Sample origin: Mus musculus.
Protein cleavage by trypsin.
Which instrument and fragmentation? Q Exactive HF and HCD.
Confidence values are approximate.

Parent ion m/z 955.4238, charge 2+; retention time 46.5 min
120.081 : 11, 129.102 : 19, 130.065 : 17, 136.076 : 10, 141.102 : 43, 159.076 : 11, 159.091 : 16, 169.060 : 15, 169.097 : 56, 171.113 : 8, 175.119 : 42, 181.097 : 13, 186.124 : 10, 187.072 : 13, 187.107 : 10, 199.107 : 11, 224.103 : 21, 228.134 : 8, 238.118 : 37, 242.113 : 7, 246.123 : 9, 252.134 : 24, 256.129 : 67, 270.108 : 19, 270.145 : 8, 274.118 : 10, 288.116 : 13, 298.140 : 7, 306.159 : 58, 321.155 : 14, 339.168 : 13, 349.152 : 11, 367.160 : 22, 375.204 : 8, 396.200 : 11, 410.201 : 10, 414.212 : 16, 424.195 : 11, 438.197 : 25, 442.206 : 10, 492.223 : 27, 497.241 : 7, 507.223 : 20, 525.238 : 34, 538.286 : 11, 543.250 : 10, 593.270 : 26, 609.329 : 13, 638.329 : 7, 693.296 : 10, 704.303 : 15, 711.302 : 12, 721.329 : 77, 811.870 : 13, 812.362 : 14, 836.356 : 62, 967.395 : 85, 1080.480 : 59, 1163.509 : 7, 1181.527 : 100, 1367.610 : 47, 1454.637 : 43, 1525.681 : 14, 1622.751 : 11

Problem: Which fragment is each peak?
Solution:
internal PA-28	141.102
a2	159.076
immonium W	159.091
b2-18	169.060
internal PA	169.097
internal TP-28	171.113
y1	175.119
internal TP-18	181.097
b2	187.072
internal TP	199.107
internal GTP-18	238.118
internal SW-28	246.123
internal TPA-18	252.134
internal GTP	256.129
b3-18	270.108
internal TPA	270.145
internal SW	274.118
b3	288.116
y2	306.159
b4-18	367.160
b5-18	438.197
internal PASW	442.206
y4	492.223
y5	593.270
y6-17	704.303
b7-18	711.302
y6	721.329
y14^2+	811.870
b8-18	812.362
y7	836.356
y8	967.395
y9	1080.480
y10-18	1163.509
y10	1181.527
y11	1367.610
y12	1454.637
y13	1525.681

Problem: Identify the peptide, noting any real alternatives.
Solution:
  EGTPASWTLMDQTGEMR (high, 99%)